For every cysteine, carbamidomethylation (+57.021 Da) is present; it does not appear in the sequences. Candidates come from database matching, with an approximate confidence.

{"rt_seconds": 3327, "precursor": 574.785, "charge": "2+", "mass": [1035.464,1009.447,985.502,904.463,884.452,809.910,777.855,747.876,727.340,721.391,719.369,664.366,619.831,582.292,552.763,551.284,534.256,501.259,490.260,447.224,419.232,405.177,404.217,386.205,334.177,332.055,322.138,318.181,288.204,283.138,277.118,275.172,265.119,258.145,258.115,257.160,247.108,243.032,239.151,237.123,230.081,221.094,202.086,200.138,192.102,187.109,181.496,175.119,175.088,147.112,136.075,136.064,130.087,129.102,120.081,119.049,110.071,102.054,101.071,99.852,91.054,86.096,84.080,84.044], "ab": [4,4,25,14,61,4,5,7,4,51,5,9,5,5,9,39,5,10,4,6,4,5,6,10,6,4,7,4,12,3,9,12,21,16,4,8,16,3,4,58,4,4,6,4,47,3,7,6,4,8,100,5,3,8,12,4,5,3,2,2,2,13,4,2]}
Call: YTYGIFEQK, firm
Calculated mass: 1147.5550 Da | Matched intensity: 72% | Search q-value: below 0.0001 | From protein: Alpha-1,4 glucan phosphorylase (TGME49_310670, S8EYF4) | Position in protein: 204-212 | Species: Toxoplasma gondii | Residues the ladder does not order: none
What each peak is:
- Imm-E-H2O, 84.044
- Imm-K-NH3, 84.080
- Imm-L/I, 86.096
- Imm-Q, 101.071
- Imm-E, 102.054
- Imm-F, 120.081
- y1-H2O, 129.102
- y1-NH3, 130.087
- Imm-Y, 136.075
- y1, 147.112
- internal YG, 221.094
- a2, 237.123
- b2-H2O, 247.108
- y2-H2O, 257.160
- y2-NH3, 258.145
- b2, 265.119
- y2, 275.172
- internal FE, 277.118
- internal GIF, 318.181
- internal TYG, 322.138
- internal YGI, 334.177
- y3-H2O, 386.205
- y3, 404.217
- internal FEQ, 405.177
- internal GIFE, 447.224
- y4-NH3, 534.256
- y4, 551.284
- y5, 664.366
- y6, 721.391
- b6-H2O, 727.340
- y7, 884.452
- y8, 985.502

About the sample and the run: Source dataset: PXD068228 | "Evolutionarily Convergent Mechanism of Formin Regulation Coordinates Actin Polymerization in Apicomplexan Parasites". Sample species: Toxoplasma gondii ME49. Peptides were produced with trypsin as the protease. The spectra were recorded on Orbitrap Eclipse.